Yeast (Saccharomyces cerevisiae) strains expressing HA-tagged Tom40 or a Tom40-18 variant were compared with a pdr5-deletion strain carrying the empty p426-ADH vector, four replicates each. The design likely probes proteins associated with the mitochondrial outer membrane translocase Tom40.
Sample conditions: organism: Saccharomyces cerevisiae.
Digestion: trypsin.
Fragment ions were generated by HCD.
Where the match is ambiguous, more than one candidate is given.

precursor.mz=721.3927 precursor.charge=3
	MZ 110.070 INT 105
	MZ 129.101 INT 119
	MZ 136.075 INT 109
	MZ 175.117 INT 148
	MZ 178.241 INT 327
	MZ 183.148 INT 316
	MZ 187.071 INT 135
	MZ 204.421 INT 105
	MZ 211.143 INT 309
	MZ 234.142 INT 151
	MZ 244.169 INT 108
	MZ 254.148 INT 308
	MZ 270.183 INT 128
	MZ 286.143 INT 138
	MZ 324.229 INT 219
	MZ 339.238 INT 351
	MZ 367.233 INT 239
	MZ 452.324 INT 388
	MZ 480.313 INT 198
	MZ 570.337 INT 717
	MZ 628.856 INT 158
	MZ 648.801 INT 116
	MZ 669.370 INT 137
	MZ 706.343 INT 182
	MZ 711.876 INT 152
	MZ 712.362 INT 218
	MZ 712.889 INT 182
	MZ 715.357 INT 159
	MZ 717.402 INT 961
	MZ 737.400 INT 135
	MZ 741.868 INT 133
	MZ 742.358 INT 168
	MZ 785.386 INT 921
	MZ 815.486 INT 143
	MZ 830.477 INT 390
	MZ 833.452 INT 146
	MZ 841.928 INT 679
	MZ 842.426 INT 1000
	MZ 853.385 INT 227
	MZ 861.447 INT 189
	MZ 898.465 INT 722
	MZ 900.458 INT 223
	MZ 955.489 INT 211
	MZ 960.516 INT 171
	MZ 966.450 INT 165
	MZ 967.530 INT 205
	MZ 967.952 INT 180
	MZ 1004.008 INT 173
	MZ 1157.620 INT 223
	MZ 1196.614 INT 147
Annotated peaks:
| m/z | ion |
|---|---|
| 175.117 | y1 |
| 570.337 | y5 |
| 717.402 | y6 |
| 830.477 | y7 |
| 967.530 | y8 |
| 706.343 | y12(2+) |
| 741.868 | y13(2+) |
| 785.386 | y14(2+) |
| 841.928 | y15(2+) |
| 898.465 | y16(2+) |
| 254.148 | b2 |
| 367.233 | b3 |
| 480.313 | b4 |
| 129.101 | a1 |
| 339.238 | a3 |
| 452.324 | a4 |
| 183.148 | PI-28 internal |
| 211.143 | PI internal |
| 324.229 | PIL internal |
| 110.070 | imm H |
| 842.426 | y15(2+) iso1 |
Candidate: K(+27.99)PILISAAEEDHIFPANLR, moderate, 80%; something unlisted, very low, 20%